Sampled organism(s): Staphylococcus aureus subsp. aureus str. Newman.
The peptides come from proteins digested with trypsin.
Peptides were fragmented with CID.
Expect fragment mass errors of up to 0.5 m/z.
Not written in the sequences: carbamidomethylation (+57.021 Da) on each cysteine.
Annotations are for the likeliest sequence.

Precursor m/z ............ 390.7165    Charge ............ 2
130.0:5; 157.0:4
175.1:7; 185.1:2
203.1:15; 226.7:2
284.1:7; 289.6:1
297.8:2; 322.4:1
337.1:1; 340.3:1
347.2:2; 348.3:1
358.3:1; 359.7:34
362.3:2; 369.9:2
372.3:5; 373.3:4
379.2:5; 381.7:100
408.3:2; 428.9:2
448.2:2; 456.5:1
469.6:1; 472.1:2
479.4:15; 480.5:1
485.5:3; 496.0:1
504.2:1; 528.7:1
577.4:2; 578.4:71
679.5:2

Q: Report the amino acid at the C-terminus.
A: K, lysine.

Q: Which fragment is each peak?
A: 479.4 (y4), 578.4 (y5 +V), 679.5 (y6 +T), 203.1 (b2 +TT), 185.1 (b2-H2O), 175.1 (a2), 381.7 (parent-H2O++), 480.5 (y4 isotope)

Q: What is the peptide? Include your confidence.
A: TTVANFK
Conf.: 0.98

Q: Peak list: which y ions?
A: y4, y5 and y6.

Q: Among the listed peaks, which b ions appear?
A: b2.